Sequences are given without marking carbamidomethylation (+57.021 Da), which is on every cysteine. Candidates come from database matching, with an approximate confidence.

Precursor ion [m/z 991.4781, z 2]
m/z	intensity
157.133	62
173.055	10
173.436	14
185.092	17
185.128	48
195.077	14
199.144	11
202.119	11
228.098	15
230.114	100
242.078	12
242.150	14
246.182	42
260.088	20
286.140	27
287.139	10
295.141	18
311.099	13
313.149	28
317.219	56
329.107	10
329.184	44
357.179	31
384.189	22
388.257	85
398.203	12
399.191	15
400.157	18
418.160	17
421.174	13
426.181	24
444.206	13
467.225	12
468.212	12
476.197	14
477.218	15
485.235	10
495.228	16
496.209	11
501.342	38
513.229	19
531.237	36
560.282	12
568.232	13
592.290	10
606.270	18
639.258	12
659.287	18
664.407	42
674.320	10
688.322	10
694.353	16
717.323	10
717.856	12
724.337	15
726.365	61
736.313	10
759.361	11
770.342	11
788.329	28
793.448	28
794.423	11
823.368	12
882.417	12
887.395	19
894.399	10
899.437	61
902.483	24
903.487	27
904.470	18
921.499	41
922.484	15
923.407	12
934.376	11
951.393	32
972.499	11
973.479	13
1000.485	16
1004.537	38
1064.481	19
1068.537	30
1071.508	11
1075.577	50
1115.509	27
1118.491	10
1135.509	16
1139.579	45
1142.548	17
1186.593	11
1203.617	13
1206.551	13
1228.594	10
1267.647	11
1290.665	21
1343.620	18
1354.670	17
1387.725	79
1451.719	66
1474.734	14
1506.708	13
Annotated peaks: 246.182 = y2; 317.219 = y3; 388.257 = y4; 501.342 = y5; 664.407 = y6; 793.448 = y7; 921.499 = y8; 1068.537 = y9; 1139.579 = y10; 1267.647 = y11; 1354.670 = y12; 1451.719 = y13; 726.365 = y13++; 185.128 = b2; 242.150 = b3; 357.179 = b4; 444.206 = b5; 531.237 = b6; 903.487 = y8-H2O; 904.470 = y8-NH3; 1004.537 = y9-CH4SO; 1075.577 = y10-CH4SO; 1290.665 = y12-CH4SO; 1387.725 = y13-CH4SO; 717.856 = y13-NH3++; 513.229 = b6-H2O; 157.133 = a2; 329.184 = a4; 242.078 = int GDS-H2O; 260.088 = int GDS; 286.140 = int LGD; 295.141 = int PSQ-H2O; 313.149 = int PSQ; 384.189 = int PSQA; 421.174 = int QEY; 659.287 = int PSQAM(+15.99)Q
Interpretation: ALGDSSPSQAM(+15.99)QEYIAAVK [0.99]
Modified residues: oxidation on M11; Chemical formula: C84H136N22O31S; Precursor error: -2.3 ppm; Backbone bonds with an ion: 16 of 18; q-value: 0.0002; Source protein: Acyl-CoA-binding domain-containing protein 6 (Acbd6, Q9D061); Species: Mus musculus

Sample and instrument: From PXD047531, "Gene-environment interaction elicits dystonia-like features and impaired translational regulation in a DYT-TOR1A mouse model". Sample: Mus musculus. The study tests whether a peripheral nerve crush injury triggers dystonia-like movement in mice carrying the DYT-TOR1A knock-in mutation, compared with wild-type mice. Cortex, striatum and cerebellum from injured and naive animals were profiled by proteomics as part of a multi-omic analysis. Recorded for this sample: material: cerebral cortex; treatment: naive (no nerve injury); fraction: 5. Digestion enzyme: trypsin. Tandem mass spectra were obtained on Orbitrap Fusion by means of HCD fragmentation.